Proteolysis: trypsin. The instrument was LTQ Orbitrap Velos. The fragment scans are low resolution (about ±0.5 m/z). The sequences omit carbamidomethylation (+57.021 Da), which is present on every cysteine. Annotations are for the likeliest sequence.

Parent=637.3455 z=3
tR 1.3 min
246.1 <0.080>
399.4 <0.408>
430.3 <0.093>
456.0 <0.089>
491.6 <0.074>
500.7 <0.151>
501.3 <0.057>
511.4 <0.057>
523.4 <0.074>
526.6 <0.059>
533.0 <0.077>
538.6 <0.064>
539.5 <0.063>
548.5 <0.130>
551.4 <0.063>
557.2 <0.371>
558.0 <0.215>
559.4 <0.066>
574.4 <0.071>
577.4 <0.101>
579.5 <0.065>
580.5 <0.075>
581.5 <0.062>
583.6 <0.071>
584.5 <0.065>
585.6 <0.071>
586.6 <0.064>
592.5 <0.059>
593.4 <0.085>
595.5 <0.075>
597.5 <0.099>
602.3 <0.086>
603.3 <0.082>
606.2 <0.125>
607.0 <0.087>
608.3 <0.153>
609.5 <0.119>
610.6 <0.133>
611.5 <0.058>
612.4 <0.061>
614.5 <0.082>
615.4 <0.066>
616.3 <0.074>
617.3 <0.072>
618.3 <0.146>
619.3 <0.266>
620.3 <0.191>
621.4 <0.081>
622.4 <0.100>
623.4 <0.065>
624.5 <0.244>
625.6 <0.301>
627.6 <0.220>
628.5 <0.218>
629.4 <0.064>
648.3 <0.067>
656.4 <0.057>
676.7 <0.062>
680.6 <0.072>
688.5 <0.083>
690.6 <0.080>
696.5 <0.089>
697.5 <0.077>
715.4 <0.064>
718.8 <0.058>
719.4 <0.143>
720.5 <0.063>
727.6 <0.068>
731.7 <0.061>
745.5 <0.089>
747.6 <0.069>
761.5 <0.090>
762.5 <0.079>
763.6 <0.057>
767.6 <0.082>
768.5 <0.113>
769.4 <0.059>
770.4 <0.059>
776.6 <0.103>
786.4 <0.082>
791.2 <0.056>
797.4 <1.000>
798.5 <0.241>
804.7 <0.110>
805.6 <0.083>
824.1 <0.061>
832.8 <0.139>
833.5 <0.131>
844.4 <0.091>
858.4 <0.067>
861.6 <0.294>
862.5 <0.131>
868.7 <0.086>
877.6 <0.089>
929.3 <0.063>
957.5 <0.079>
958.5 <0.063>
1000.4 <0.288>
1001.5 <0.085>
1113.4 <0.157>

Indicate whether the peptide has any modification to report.
No, nothing to report.

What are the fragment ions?
246.1 y2, 430.3 y4, 797.4 y8, 399.4 y8++, 619.3 y13++, 718.8 y15++, 877.6 y18++, 858.4 b9, 929.3 b10, 1000.4 b11, 500.7 b11++, 1113.4 b12, 557.2 b12++, 776.6 b17++, 832.8 b18++, 868.7 b19++ or y18-H2O++, 798.5 y8 isotope, 1001.5 b11 isotope

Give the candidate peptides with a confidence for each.
GVDTTEAALAALPAAQALAR (almost certain)

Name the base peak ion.
The ion at m/z 797.4 is y8, corresponding to the last 8 residues (PAAQALAR), charge 1+.

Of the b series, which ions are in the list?
b9, b10, b11, b12, b17 and b18.